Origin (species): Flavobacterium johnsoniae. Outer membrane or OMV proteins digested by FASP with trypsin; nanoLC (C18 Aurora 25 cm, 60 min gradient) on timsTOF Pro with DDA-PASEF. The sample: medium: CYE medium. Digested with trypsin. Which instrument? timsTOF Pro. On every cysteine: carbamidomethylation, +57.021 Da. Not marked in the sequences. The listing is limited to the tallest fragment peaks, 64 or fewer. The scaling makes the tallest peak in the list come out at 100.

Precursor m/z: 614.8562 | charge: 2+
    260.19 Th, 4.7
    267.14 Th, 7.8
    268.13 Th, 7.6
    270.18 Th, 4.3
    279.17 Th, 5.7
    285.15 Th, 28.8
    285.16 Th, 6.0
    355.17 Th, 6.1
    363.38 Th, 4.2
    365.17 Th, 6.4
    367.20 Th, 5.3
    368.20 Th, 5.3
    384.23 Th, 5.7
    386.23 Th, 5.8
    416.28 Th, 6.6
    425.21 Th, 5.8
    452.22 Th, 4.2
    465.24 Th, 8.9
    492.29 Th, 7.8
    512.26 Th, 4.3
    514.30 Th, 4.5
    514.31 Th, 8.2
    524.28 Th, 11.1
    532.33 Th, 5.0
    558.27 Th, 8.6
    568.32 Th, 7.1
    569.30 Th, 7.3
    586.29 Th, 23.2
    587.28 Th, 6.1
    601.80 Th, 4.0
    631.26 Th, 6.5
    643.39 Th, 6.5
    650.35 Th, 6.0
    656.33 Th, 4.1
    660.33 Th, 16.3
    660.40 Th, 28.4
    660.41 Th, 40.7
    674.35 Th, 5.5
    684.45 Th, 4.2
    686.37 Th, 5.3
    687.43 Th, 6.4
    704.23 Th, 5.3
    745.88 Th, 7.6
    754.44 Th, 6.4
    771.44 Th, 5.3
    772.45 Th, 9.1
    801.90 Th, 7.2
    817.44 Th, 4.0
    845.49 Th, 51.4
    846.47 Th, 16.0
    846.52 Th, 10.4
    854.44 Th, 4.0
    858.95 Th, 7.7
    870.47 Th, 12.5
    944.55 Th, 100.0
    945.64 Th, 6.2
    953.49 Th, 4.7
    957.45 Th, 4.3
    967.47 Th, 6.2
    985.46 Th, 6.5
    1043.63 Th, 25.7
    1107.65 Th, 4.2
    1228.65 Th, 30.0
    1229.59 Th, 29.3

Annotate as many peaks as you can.
260.19 y2 +LK | 416.28 y4 +GV | 660.41 y6 +PF | 845.49 y8 +GQ | 944.55 y9 +V | 1043.63 y10 +V | 285.15 b3 +NAV | 384.23 b4 +V | 569.30 b6 +GQ | 643.39 y6-NH3 | 771.44 y7-NH3 | 386.23 y7-NH3^2 | 267.14 b3-H2O | 268.13 b3-NH3 | 367.20 b4-NH3 | 514.30 internal PFGVL

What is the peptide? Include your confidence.
NAVVGQPFGVLK (99%)